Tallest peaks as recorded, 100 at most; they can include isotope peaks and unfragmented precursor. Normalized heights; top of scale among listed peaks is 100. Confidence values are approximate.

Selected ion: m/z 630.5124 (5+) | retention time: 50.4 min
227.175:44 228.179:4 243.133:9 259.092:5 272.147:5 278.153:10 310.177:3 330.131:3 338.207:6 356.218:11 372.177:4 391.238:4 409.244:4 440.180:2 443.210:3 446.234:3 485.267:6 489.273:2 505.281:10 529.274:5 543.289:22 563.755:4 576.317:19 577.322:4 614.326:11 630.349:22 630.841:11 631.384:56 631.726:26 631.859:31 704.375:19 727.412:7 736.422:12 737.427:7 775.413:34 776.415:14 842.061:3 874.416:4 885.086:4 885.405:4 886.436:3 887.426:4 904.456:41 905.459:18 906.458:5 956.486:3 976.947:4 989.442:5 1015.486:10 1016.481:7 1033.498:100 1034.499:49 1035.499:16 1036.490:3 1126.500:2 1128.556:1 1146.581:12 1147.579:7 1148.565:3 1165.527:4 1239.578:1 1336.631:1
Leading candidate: QLLAAGAEVNTKGLDDDTPLHDAANNGHYK
Confidence: probable, 90%
Formula: C134H210N40O48
Mass error: +1.1 ppm
Bonds covered: 8 of 29
From protein: Ankyrin repeat domain-containing protein 11 (Ankrd11, E9Q4F7)
Protein positions: 219-248
Order not shown by the fragments: Q1-A7, E8-K12, G13-T18, A23-H28, Y29-K30
Marked peaks:
- 338.207: b3-NH3
- 989.442: y9
- 563.755: y10++
- 976.947: y18++
- 874.416: y8
- 409.244: b4-NH3
- 842.061: y23+++
- 310.177: y2
- 1126.500: y10
- 1336.631: y12
- 1239.578: y11
Probable second peptide in the scan: LLEEAQANIMK, charge 2, m/z 630.34; its peaks: b2 227.175, y2 278.153, b3 356.218, y3 391.238, y4 505.281, y5 576.317, y6 704.375, y7 775.413, y8 904.456, y9 1033.498, y10 1146.581

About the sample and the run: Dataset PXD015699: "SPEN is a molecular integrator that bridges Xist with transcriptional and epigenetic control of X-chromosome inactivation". Organism: Mus musculus. enzyme=trypsin. Spectra were acquired by HCD fragmentation; the instrument was Q Exactive HF-X.